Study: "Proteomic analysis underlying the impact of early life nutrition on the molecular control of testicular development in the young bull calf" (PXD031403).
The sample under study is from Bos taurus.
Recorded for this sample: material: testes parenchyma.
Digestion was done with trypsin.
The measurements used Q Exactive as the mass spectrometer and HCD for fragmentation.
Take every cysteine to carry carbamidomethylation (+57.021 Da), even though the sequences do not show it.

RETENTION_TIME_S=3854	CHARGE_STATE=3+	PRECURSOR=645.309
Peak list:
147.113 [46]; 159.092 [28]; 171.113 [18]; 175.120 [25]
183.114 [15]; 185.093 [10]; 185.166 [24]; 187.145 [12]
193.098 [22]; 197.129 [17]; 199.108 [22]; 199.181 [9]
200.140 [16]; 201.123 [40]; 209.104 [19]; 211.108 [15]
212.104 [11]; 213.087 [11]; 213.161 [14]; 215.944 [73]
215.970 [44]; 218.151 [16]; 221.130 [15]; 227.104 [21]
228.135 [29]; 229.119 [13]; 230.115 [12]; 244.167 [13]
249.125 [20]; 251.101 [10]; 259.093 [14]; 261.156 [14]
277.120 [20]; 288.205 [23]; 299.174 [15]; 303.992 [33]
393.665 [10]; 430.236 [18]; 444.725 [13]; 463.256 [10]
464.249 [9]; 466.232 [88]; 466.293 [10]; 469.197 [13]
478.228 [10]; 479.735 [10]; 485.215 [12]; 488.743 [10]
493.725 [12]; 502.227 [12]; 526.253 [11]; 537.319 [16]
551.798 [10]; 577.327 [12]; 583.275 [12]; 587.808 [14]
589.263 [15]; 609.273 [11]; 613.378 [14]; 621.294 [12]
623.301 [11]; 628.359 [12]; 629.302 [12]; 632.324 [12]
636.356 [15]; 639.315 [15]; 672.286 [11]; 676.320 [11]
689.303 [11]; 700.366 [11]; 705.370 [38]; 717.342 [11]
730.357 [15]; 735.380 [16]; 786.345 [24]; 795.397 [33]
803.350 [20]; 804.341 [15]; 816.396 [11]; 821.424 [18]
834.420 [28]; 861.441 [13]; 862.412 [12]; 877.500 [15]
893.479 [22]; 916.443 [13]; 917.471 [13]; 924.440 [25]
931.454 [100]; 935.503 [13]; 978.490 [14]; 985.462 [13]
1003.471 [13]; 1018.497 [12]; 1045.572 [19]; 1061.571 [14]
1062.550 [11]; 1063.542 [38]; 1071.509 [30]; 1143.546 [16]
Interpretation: WTTHYNLSPEVQEMAK
P(correct): 99%
Modifications: none; Theoretical neutral mass: 1932.9040 Da; Share of listed intensity explained: 30%; Cleavages seen: 8 of 15; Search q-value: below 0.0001; Source protein: E3 ubiquitin-protein ligase RNF213 (LOC509283, A0A3Q1LV49); Location: 1262-1277
Explained peaks: [(147.11, "y1"), (218.15, "y2"), (478.23, "y4"), (705.37, "y6"), (931.45, "y8"), (466.23, "y8++"), (1018.50, "y9"), (623.30, "y11++"), (689.30, "b5"), (803.35, "b6"), (916.44, "b7"), (1003.47, "b8"), (502.23, "b8++"), (200.14, "y2-H2O"), (201.12, "y2-NH3"), (589.26, "y5-NH3"), (816.40, "y7-H2O"), (393.67, "b6-NH3++"), (985.46, "b8-H2O"), (493.73, "b8-NH3++"), (639.32, "parent-H2O+++"), (583.28, "internal PEVQE"), (159.09, "W immonium")]